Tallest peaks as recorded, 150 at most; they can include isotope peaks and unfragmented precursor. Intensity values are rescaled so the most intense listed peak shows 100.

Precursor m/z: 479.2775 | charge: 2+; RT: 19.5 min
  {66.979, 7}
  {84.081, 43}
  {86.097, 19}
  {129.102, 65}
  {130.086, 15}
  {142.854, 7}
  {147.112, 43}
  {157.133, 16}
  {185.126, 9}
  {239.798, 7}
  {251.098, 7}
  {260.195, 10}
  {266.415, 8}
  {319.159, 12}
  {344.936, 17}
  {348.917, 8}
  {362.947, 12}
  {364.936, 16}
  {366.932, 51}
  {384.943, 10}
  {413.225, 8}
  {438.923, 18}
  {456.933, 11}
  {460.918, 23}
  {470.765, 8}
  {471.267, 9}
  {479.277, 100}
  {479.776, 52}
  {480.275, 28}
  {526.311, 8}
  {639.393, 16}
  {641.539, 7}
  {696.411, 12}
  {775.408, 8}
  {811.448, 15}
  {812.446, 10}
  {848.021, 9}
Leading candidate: RQQLLGDK
Estimated probability: 99%
Lower-ranked matches: none close
Elemental formula: C40H72N14O13 | Calculated mass: 956.5403 Da | Error: +0.1 ppm | Cleavages seen: 5 of 7 | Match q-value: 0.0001 | From protein: Cytidylate kinase (cmk, A0ABM5LY80) | Location: 115-122 | Protein's organism: Bacillus atrophaeus | Measured neutral mass: 956.540 Da
Fragment ions:
479.277 → prec^2
129.102 → y1-H2O
479.776 → prec^2+i
84.081 → imm K-NH3
147.112 → y1
480.275 → prec^2+2i
86.097 → imm L/I
639.393 → b5
130.086 → y1-NH3
811.448 → b7
696.411 → b6
319.159 → y3
812.446 → b7+i
471.267 → prec-NH3^2+i
526.311 → b4
470.765 → prec-NH3^2
413.225 → b3

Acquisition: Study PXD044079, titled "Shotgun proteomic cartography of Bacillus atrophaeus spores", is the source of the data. Sample from Bacillus atrophaeus ATCC 9372. Digestion: trypsin. Spectra were acquired on Q Exactive HF.